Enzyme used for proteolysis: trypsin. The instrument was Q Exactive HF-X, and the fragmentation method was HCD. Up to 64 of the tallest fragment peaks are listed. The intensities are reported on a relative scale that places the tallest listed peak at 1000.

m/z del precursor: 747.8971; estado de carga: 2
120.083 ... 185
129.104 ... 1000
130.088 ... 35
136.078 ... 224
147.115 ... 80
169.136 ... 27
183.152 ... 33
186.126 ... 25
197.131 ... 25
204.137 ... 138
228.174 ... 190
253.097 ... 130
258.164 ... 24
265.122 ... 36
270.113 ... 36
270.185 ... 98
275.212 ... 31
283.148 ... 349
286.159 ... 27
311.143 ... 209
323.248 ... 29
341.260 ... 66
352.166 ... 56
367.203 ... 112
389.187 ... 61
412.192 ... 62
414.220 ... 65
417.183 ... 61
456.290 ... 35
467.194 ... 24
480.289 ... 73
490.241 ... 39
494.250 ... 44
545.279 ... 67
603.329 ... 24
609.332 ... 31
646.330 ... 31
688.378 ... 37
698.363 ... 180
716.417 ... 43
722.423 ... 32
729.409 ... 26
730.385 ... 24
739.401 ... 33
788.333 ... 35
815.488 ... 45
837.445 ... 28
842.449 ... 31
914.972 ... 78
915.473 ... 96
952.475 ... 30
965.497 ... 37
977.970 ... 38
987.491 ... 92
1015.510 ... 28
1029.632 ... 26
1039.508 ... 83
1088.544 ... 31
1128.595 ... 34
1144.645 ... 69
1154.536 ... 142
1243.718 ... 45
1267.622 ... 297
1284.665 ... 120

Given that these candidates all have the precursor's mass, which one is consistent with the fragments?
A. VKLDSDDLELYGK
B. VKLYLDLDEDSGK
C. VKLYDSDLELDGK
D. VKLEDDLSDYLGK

Answer: A

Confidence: 0.99
Peak assignments: {"129.10": "y1-18", "130.09": "y1-17", "136.08": "imm(Y)", "147.12": "y1", "186.13": "y2-18", "204.14": "y2", "228.17": "b2", "323.25": "b3-18", "341.26": "b3", "367.20": "y3", "456.29": "b4", "480.29": "y4", "609.33": "y5", "646.33": "b11^2+", "698.36": "y12^2+", "722.42": "y6", "837.45": "y7", "952.48": "y8", "1015.51": "b9", "1039.51": "y9", "1128.60": "b10", "1154.54": "y10", "1267.62": "y11"}
Looks chimeric with: DHVDTLVIISNNR (2+, m/z 748.41): b2 253.10, b3 352.17, b4 467.19, y4 490.24, y5 603.33, y6 716.42, y7 815.49, y10 1144.65, y11 1243.72